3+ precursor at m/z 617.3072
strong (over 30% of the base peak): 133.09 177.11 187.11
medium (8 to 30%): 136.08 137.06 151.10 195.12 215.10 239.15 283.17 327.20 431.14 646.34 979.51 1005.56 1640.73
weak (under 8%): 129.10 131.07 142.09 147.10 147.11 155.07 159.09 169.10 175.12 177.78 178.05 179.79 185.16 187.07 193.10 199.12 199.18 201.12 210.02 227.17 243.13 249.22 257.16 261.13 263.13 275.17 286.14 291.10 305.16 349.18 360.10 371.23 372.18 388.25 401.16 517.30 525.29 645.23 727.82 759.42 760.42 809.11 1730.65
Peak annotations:
| m/z | ion |
|---|---|
| 187.11 | a2 |
| 136.08 | imm Y |
| 979.51 | y8 |
| 431.14 | internal ADED |
| 215.10 | b2 |
| 646.34 | y5 |
| 517.30 | y4 |
| 360.10 | internal DED |
| 371.23 | y3-NH3 |
| 129.10 | y1-H2O |
| 372.18 | internal LEE |
| 388.25 | y3 |
| 257.16 | y2-H2O |
| 759.42 | y6 |
| 645.23 | b6 |
| 147.11 | y1 |
| 401.16 | b4 |
| 275.17 | y2 |
| 286.14 | b3 |
Peptide call: DVADEDILGYLEELQK
Probability: 99%
Other possibilities: n/a
Calculated monoisotopic mass: 1848.8993 Da; Mass error: +0.3 ppm; Explained intensity: 30%; From protein: Protein phosphatase 1 regulatory subunit 12A (Ppp1r12a, Q9DBR7); Residues: 270-285; Species: Mus musculus; Neutral mass: 1848.900 Da; Specificity: one end was not made by the enzyme

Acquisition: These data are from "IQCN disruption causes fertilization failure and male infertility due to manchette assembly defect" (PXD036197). Sample species: Mus musculus. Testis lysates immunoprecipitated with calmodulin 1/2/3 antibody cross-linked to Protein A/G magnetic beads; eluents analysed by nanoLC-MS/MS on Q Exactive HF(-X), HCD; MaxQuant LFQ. Experimental condition: strain: C57BL/6J; material: testis; time: 8 weeks of age; extract: calmodulin immunoprecipitation eluate. Proteolytic enzyme: trypsin. Mass spectrometer: Q Exactive HF. Note that fragments of known charge are reported as if singly charged.